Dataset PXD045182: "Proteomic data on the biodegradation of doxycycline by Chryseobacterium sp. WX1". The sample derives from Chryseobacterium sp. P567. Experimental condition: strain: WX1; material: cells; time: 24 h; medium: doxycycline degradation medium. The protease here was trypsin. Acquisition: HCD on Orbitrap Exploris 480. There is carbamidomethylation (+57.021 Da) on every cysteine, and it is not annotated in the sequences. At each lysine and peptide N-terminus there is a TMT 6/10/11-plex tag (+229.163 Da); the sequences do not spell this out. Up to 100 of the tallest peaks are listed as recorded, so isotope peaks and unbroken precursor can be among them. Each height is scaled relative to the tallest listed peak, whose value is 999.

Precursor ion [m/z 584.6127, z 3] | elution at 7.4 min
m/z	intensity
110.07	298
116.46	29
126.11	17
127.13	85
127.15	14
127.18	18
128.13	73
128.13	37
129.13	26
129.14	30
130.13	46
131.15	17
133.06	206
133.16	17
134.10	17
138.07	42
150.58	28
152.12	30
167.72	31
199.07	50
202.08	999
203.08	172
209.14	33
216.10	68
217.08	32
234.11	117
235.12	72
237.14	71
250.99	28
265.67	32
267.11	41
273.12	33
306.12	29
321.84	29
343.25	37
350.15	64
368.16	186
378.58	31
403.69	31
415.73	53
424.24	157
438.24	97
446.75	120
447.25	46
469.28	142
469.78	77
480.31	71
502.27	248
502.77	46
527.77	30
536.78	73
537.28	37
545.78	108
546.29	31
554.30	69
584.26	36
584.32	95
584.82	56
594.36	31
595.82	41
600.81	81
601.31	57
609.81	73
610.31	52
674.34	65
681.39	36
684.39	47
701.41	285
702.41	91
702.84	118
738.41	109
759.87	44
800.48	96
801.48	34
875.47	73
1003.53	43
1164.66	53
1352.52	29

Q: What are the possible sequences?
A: LHNSGHQSQEGNTN
Confidence in the match: 99%

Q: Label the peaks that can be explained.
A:
y1 +N: 133.06
y2 +T: 234.11
b1 +L: 343.25
b2 +H: 480.31
b3 +N: 594.36
b4 +S: 681.39
b5 +G: 738.41
b6 +H: 875.47
b6++: 438.24
b7 +Q: 1003.53
b7++: 502.27
b8++ +S: 545.78
b9++ +Q: 609.81
b10++ +E: 674.34
b11++ +G: 702.84
b12++ +N: 759.87
y2-H2O: 216.10
y2-NH3: 217.08
b8-H2O++: 536.78
b9-H2O++: 600.81
int GNT: 273.12
immonium H: 110.07
tag reporter: 127.13
tag reporter: 128.13
tag reporter: 128.13
tag reporter: 129.13
tag reporter: 129.14
tag reporter: 130.13
tag reporter: 131.15
b7++ 13C: 502.77
b8++ 13C: 546.29
b9-H2O++ 13C: 601.31
b9++ 13C: 610.31

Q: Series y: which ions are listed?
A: y1 and y2.

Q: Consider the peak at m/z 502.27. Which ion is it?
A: The ion b7++ accounts for m/z 502.27: the first 7 residues (LHNSGHQ), charge 2+.